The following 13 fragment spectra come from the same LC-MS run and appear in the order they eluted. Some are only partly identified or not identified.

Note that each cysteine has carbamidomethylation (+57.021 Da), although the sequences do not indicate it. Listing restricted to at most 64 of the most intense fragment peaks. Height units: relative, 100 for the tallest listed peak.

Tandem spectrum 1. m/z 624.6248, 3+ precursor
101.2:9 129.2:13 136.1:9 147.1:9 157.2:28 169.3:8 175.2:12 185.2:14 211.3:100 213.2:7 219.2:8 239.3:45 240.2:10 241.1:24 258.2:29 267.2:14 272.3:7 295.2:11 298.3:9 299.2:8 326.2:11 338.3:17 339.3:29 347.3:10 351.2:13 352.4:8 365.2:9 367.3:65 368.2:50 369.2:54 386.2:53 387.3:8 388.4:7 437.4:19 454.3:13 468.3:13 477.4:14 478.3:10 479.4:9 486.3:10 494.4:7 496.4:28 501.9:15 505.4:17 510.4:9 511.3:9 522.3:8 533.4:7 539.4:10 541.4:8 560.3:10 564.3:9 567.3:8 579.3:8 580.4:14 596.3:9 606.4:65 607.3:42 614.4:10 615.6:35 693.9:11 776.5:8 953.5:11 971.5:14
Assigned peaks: none
ID: unknown
Measured neutral mass: 1870.853 Da

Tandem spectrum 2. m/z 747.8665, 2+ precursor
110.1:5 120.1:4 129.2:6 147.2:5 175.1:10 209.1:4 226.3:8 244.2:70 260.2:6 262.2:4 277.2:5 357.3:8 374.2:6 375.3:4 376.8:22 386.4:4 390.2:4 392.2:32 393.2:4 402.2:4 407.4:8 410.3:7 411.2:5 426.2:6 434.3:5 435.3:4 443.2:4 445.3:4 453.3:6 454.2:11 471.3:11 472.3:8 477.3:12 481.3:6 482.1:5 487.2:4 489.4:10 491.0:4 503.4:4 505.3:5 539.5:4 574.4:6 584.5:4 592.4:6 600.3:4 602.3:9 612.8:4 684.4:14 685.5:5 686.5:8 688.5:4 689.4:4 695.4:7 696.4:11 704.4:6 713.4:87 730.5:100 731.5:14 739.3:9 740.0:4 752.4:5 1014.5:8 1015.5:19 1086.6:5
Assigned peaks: none
ID: no confident match
Measured neutral mass: 1493.718 Da

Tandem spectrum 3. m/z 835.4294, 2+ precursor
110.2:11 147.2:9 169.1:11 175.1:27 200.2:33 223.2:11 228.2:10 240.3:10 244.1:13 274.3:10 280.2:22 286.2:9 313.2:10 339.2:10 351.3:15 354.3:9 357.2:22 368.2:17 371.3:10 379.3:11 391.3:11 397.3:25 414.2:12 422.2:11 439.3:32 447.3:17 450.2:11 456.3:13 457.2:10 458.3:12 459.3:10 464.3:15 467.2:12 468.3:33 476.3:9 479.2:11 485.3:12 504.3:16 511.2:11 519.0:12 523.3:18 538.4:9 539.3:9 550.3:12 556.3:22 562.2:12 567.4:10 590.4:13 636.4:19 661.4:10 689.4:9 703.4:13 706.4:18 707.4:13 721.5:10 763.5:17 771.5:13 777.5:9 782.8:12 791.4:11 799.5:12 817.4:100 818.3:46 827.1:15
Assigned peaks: none
ID: unidentified
Measured neutral mass: 1668.844 Da

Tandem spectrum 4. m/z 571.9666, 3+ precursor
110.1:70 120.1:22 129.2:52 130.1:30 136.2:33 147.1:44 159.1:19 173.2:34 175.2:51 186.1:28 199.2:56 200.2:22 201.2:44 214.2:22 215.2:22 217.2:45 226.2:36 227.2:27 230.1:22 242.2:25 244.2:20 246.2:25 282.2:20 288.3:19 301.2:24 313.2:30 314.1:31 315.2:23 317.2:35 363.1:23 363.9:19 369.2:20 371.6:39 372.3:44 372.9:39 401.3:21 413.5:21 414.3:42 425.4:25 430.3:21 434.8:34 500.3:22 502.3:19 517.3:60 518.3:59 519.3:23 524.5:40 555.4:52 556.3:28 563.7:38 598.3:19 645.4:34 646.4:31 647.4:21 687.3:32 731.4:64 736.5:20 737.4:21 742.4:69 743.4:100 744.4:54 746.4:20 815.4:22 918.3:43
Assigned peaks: none
ID: unknown
Measured neutral mass: 1712.878 Da

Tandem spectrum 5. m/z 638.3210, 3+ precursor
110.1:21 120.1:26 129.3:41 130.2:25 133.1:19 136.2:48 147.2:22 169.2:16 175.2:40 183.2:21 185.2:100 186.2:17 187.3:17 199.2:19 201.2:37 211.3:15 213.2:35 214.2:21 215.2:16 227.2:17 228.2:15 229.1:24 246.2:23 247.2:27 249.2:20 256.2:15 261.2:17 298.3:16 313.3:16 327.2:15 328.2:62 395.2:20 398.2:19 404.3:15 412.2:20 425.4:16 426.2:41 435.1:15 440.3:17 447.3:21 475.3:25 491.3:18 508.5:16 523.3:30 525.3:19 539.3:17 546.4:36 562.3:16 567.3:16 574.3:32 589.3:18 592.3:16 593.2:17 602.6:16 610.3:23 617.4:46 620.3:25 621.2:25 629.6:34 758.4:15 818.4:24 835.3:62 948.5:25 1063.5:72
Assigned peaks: none
ID: no peptide assigned
Measured neutral mass: 1911.941 Da

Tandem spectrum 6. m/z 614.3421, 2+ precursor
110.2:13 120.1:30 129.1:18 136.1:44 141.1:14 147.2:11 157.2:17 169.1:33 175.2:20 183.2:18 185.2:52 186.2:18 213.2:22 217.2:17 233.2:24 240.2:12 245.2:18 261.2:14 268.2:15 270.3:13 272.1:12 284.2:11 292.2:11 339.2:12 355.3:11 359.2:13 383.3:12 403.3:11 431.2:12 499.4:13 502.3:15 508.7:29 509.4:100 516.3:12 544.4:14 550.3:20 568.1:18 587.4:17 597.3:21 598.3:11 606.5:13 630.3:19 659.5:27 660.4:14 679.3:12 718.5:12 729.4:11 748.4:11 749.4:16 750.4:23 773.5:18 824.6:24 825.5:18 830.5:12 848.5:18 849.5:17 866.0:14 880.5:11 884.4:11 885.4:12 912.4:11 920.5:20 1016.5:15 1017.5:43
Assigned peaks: none
ID: no confident match
Measured neutral mass: 1226.670 Da

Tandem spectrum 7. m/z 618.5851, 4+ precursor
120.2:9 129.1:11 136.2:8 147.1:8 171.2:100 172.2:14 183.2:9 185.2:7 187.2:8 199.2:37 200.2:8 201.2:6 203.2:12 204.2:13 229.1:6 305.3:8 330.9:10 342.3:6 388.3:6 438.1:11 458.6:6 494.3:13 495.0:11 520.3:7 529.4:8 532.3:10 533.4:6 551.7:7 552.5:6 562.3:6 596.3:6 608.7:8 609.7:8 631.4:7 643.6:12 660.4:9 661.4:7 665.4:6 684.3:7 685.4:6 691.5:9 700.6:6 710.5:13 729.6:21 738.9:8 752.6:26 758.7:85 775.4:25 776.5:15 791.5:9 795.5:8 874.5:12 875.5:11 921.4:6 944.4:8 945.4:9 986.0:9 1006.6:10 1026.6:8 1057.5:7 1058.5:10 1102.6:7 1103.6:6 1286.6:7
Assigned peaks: none
ID: unidentified
Measured neutral mass: 2470.311 Da

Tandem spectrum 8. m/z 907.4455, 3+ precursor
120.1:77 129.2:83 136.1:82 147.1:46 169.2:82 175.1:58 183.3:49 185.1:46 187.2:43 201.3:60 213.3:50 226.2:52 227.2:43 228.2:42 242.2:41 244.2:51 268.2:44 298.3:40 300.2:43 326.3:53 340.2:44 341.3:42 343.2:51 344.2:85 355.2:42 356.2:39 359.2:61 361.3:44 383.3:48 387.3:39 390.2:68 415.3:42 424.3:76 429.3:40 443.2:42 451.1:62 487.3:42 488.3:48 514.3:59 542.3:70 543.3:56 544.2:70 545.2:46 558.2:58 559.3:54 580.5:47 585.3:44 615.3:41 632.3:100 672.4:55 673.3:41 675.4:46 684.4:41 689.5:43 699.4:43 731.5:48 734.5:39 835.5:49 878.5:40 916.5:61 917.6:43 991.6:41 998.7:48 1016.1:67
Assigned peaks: none
ID: unidentified
Measured neutral mass: 2719.315 Da

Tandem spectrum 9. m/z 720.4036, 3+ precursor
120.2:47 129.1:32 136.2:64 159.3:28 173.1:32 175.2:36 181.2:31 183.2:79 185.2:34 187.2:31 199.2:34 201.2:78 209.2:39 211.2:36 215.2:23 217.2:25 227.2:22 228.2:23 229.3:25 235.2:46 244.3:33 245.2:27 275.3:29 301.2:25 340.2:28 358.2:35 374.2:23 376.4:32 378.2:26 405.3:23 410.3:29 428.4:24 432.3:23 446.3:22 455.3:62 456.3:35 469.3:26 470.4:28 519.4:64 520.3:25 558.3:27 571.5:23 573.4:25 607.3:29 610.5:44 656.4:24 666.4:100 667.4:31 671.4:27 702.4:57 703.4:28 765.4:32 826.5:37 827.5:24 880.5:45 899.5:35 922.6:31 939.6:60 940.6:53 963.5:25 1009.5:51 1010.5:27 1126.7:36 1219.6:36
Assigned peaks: none
ID: no reliable match
Measured neutral mass: 2158.189 Da

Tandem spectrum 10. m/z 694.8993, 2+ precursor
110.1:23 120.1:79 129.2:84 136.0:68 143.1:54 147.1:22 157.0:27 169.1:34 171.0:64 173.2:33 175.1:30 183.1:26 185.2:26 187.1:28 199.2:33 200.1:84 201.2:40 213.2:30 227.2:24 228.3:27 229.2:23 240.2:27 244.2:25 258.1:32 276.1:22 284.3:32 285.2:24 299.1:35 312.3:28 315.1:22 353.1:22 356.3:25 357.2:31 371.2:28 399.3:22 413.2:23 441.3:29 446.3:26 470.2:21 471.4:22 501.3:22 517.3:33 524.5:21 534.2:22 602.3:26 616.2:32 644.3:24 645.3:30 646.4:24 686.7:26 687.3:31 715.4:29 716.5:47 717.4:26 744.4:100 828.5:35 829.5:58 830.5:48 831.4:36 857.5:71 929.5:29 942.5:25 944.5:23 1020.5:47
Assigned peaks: none
ID: unassigned
Measured neutral mass: 1387.784 Da

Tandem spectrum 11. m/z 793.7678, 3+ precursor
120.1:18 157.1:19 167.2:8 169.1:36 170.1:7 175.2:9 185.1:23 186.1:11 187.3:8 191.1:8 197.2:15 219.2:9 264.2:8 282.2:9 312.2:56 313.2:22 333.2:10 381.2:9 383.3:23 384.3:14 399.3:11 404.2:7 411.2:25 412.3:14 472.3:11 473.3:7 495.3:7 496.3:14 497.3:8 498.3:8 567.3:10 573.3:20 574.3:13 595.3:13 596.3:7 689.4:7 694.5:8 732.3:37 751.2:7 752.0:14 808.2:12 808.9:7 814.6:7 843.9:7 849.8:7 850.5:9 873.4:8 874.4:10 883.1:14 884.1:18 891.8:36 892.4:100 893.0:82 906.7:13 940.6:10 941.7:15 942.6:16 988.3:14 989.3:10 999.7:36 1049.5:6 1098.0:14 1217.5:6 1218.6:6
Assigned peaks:
* 167.2 = b2-H2O
* 175.2 = y1
* 185.1 = b2
* 312.2 = y2
* 383.3 = y3
* 496.3 = y4
* 906.7 = y15^2
* 942.6 = b17^2
* 1098.0 = y19^2
ID: AIQAALDELQKNRTSLMIAHR
Probability correct: 0.90
Elemental formula: C101H175N33O31S
Monoisotopic mass: 2378.2852 Da
Measured neutral mass: 2378.282 Da

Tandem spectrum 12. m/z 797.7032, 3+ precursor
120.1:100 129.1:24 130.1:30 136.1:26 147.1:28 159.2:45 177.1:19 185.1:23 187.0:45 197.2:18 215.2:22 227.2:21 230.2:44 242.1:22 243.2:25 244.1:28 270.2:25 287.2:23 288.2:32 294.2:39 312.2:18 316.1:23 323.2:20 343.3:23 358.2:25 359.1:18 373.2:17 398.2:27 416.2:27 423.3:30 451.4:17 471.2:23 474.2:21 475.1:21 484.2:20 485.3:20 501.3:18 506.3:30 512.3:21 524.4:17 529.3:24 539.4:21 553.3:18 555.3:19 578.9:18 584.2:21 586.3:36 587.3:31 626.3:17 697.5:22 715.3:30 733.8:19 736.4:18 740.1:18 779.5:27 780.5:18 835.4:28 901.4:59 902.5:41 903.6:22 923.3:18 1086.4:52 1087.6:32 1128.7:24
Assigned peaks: none
ID: unassigned
Measured neutral mass: 2390.088 Da

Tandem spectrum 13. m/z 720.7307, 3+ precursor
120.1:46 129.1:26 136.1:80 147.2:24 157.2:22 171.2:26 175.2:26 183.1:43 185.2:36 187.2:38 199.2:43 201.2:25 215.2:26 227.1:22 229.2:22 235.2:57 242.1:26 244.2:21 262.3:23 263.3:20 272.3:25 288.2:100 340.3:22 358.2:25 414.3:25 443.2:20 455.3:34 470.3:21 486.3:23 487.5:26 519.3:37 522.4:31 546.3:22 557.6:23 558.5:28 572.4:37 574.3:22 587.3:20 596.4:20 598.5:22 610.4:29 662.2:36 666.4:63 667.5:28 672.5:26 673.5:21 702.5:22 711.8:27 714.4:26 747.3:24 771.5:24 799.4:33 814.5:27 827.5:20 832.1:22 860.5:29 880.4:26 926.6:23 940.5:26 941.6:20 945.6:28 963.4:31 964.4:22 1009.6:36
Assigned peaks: none
ID: no confident match
Measured neutral mass: 2159.170 Da

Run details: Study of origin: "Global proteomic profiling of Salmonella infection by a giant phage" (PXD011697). This one is from Salmonella phage SPN3US. Conditions of this sample: material: cells; medium: M9CA medium with glucose. Protein cleavage by trypsin. Spectrometer: Orbitrap Fusion Lumos. Expect fragment mass errors of up to 0.5 m/z.